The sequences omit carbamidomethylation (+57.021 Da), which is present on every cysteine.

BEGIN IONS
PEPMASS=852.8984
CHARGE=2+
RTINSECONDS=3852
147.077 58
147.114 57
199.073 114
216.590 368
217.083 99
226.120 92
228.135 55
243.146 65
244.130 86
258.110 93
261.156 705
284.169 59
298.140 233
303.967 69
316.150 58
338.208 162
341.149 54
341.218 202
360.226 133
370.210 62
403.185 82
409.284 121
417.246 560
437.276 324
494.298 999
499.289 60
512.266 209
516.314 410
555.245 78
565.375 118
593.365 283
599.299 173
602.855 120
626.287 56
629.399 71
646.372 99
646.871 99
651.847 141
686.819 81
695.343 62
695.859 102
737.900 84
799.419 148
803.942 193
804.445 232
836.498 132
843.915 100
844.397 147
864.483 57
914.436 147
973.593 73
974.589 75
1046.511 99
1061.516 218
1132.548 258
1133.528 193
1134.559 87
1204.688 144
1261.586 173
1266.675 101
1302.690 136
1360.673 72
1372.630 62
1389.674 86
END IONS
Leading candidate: ESVQEAFDTVSPMHK, confident, 99%
Chemical formula: C73H113N19O26S; Monoisotopic mass: 1703.7825 Da; Cleavages seen: 11 of 14; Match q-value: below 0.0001; From protein: Microtubule-associated protein (MAP2, F1MEW3); Protein positions: 768-782; Protein's organism: Bos taurus; Precursor neutral mass: 1703.782 Da; Residues the ladder does not order: E1-S2, T9-V10, P12-M13
Matched peaks: 147.114 y1, 199.073 b2-H2O, 217.083 b2, 284.169 y2, 298.140 b3-H2O, 316.150 b3, 403.185 int DTVS, 512.266 y4, 555.245 b5-H2O, 599.299 y5, 626.287 b6-H2O, 686.819 y12-NH3²⁺, 799.419 y7, 844.397 prec-NH3²⁺, 914.436 y8, 1061.516 y9, 1132.548 y10, 1261.586 y11, 1372.630 y12-NH3, 1389.674 y12

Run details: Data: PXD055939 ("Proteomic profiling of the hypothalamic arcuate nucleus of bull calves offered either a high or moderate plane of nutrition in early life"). In terms of species, the sample is from Bos taurus. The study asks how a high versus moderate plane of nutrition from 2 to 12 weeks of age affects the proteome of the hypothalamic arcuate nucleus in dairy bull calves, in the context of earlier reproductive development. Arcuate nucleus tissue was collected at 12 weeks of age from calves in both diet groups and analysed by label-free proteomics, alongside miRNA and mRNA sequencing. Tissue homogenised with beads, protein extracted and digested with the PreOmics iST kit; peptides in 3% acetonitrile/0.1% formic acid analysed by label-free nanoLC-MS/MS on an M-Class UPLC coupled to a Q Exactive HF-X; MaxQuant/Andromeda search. The peptides come from proteins digested with trypsin. Spectra were acquired by HCD fragmentation.